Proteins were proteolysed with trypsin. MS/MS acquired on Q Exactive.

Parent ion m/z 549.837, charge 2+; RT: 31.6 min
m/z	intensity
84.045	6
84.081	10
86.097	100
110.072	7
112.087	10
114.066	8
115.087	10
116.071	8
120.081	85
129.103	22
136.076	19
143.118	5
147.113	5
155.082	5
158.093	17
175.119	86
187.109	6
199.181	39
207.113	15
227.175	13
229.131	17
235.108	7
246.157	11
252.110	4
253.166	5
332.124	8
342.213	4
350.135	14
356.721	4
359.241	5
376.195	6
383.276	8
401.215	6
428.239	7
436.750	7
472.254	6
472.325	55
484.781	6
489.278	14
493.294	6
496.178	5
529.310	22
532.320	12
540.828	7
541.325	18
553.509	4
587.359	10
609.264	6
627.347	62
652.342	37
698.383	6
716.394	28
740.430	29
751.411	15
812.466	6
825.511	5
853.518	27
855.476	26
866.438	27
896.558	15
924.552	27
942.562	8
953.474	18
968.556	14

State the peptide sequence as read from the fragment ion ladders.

Neutral mass 1097.659 Da (precursor m/z 549.837, 2+).

y ladder (C-terminus first), start = water + proton (19.018):
y1 175.119: +156.101 = R
y2 246.157: +71.038 = A
y3 359.241: +113.084 = L/I
y4 472.325: +113.084 = L/I
y6 716.394: +244.069 = a gap that could be D + E, or M(+15.99) + P
From the final y ion to the full peptide (MH+): 382.27 = a stretch of undetermined residues

b ladder (N-terminus first), start = proton (1.007):
b2 227.175: +226.168 = maybe L/I + L/I
b3 383.276: +156.101 = R
b5 627.347: +244.071 = a gap that could be D + E, or M(+15.99) + P
b6 740.430: +113.083 = L/I
b7 853.518: +113.088 = L/I
b8 924.552: +71.034 = A
Last b ion to whole peptide (MH+, less water): 156.10 = R

These singly charged ions give only part of the sequence: [gap 226.168]R[gap 244.071]LLAR. Read L as L or I.

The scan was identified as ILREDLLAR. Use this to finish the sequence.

IL accounts for the 226.168 gap (calc. 226.168).
ED accounts for the 244.071 gap (calc. 244.070).
Peptide mass: 1097.656 Da (calculated).

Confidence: 99%
Annotation:
175.119	y1
246.157	y2
359.241	y3
472.325	y4
716.394	y6
436.750	y7²⁺
493.294	y8²⁺
227.175	b2
383.276	b3
627.347	b5
740.430	b6
853.518	b7
924.552	b8
158.093	y1-NH3
229.131	y2-NH3
342.213	y3-NH3
698.383	y6-H2O
855.476	y7-NH3
428.239	y7-NH3²⁺
968.556	y8-NH3
484.781	y8-NH3²⁺
199.181	a2
896.558	a8
540.828	prec-H2O²⁺
541.325	prec-NH3²⁺
84.045	Imm-E-H2O
86.097	Imm-L/I
112.087	Imm-R-NH3